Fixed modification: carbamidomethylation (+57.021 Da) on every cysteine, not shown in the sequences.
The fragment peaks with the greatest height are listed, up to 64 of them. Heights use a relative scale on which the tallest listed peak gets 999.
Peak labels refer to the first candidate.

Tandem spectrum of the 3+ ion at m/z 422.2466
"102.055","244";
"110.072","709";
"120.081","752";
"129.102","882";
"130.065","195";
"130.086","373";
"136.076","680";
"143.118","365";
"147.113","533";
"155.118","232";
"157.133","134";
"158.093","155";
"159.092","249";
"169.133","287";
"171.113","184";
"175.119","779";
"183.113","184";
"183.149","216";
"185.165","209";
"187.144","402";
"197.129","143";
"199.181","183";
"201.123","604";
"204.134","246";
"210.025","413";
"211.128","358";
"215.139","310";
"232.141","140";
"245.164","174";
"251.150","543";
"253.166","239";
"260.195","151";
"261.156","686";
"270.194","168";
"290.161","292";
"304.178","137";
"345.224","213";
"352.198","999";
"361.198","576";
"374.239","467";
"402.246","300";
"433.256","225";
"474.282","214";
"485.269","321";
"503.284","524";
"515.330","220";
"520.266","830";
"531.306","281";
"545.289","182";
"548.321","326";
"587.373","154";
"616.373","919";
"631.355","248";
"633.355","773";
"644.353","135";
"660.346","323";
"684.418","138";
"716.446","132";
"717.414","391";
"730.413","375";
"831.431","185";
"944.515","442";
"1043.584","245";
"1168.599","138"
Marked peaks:
147.113	y1+
204.134	y2+
261.156	y3+
374.239	y4+
503.284	y5+
717.414	y7+
251.150	b2+
352.198	b3+
548.321	b5+
531.306	b10++
129.102	y1-H2O+
130.086	y1-NH3+
485.269	y5-H2O+
631.355	b6-H2O+
1043.584	b10-H2O+
102.055	imm(E)
110.072	imm(H)
Sequence: HLTPVTLELGGK
Est. probability: 0.99
Chemical formula: C57H97N15O17
Calculated monoisotopic mass: 1263.7187 Da
Bond coverage: 8 of 11
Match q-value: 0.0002
Precursor neutral mass: 1263.718 Da

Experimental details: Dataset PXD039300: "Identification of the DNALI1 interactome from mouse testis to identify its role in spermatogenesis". Taxonomy: Mus musculus. Conditions of this sample: material: testis; genotype: wild type; treatment: anti-DNALI1 immunoprecipitation; extract: anti-DNALI1 immunoprecipitate; method: Orbitrap Fusion HCD DDA. Protein digestion was performed with trypsin. The peak lists were processed by MaxQuant, which moves fragments of known charge to their 1+ m/z.